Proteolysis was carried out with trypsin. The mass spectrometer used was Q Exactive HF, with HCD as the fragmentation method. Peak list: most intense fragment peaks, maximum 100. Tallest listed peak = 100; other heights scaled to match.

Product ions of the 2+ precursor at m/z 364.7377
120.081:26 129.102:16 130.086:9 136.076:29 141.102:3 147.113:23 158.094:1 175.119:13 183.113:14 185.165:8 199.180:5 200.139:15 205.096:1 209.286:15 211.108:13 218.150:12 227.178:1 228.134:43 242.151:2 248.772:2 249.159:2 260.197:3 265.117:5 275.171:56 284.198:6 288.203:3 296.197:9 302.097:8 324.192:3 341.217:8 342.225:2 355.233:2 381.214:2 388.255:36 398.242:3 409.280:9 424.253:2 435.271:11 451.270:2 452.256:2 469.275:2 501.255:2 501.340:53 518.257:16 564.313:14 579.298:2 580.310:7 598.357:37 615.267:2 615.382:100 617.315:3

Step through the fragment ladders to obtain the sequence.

The precursor is at m/z 364.7377, its charge is 2+, and its neutral mass is 727.461 Da.

Take water plus a proton (19.018) as the start and read the y series from the C-terminus:
y1 147.113: +128.095 = K
y2 218.150: +71.037 = A
y3 275.171: +57.021 = G
y4 388.255: +113.084 = L/I
y5 501.340: +113.085 = L/I
y6 615.382: +114.042 = N
End of the y ladder to MH+: 113.09 = L/I

The b ions, taken from the N-terminus, build up from a proton (1.007):
b2 228.134: +227.127 = a gap that could be A + R, or L/I + N, or Q + V
b3 341.217: +113.083 = L/I

This spectrum was matched to INLLGAK, which has a computed mass of 727.459 Da. The mass differences alone cannot distinguish L from I.

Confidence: 0.99
Identified fragments: {"129.102": "y1-H2O", "130.086": "y1-NH3", "147.113": "y1", "199.180": "internal LL-CO", "200.139": "a2", "211.108": "b2-NH3", "218.150": "y2", "227.178": "internal LL", "228.134": "b2", "242.151": "internal LGA", "275.171": "y3", "284.198": "internal LLG", "324.192": "b3-NH3", "341.217": "b3", "355.233": "internal LLGA", "388.255": "y4", "398.242": "internal NLLG", "501.340": "y5", "598.357": "y6-NH3", "615.382": "y6"}